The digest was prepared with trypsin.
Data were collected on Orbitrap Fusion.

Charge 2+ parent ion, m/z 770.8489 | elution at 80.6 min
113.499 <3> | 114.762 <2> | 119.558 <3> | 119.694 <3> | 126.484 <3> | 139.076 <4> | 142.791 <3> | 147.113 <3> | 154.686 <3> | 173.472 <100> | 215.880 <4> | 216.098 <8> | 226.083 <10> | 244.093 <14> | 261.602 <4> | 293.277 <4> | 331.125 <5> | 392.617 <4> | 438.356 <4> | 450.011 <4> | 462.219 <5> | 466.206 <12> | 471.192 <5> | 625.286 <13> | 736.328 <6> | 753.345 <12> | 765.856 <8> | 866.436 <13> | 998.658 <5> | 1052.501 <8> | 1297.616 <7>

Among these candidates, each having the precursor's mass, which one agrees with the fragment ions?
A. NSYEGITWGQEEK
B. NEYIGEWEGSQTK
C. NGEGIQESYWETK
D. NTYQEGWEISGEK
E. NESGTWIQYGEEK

E
Matched ions (b and y): 1 for A, 3 for B, 1 for C, 2 for D and 9 for E.

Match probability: 0.99
Labelled peaks: 244.093 b2, 625.286 y5, 866.436 y7, 753.345 y6, 226.083 b2-H2O, 1052.501 y8, 216.098 a2, 1297.616 y11, 736.328 y6-NH3, 471.192 b5-H2O, 462.219 y4, 331.125 b3, 147.113 y1